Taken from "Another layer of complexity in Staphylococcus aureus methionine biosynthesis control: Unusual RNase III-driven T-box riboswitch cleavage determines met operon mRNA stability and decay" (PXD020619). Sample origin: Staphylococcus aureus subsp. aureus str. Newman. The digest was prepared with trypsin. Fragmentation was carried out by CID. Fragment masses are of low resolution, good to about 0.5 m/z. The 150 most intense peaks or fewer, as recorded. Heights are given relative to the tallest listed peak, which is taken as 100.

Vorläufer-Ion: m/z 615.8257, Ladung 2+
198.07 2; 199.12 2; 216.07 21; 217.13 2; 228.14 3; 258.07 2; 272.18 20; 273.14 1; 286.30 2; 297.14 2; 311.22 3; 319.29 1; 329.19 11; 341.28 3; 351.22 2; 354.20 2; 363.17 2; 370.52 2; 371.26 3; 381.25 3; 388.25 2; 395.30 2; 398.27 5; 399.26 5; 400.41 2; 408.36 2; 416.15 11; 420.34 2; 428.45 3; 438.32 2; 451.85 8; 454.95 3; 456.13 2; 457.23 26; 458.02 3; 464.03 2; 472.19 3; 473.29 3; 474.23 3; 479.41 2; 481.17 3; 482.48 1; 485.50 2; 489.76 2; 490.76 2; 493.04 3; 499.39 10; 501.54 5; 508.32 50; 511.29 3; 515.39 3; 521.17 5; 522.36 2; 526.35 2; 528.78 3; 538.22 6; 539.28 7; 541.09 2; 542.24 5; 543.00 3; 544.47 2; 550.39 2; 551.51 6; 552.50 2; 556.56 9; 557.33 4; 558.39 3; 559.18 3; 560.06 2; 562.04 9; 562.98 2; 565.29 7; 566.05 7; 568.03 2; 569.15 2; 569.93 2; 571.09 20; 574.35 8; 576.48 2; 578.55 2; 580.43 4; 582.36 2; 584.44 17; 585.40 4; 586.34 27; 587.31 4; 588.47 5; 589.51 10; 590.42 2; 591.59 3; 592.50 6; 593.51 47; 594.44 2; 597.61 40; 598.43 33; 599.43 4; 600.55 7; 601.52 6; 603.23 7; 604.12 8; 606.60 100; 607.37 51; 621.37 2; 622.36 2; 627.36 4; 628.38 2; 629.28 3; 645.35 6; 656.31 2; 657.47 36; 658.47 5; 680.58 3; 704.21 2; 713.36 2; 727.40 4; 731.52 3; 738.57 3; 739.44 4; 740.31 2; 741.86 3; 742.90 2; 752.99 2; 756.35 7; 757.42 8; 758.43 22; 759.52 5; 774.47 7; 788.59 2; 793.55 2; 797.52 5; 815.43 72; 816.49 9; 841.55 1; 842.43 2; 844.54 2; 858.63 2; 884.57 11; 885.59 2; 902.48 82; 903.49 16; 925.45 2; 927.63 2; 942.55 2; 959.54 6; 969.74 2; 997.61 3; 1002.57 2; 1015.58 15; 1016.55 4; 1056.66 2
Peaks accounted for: 272.18: y(2) +PR; 457.23: y(3) +K[+57.0215]; 586.34: y(4) +E; 657.47: y(5) +A; 758.43: y(6) +T; 815.43: y(7) +G; 902.48: y(8) +S; 451.85: y(8)^2+; 1015.58: y(9) +L; 508.32: y(9)^2+; 216.07: b(2) +TN; 329.19: b(3) +L; 416.15: b(4) +S; 473.29: b(5) +G; 574.35: b(6) +T; 645.35: b(7) +A; 959.54: b(9) +EK[+57.0215]; 797.52: y(7)-H2O; 997.61: y(9)-H2O; 499.39: y(9)-H2O^2+; 311.22: b(3)-H2O; 398.27: b(4)-H2O; 627.36: b(7)-H2O; 756.35: b(8)-H2O; 757.42: b(8)-NH3; 606.60: p-H2O^2+; 587.31: y(4) M+1; 658.47: y(5) M+1; 759.52: y(6) M+1; 816.49: y(7) M+1; 903.49: y(8) M+1; 1016.55: y(9) M+1
Ranking:
- TNLSGTAEK[+57.0215]PR - 0.90
PTMs: carbamidomethylation on K9; Monoisotopic mass: 1229.6364 Da; Intensity explained: 53%; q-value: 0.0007; Organism: Staphylococcus aureus; Precursor neutral mass: 1229.637 Da; Order not shown by the fragments: T1-N2, P10-R11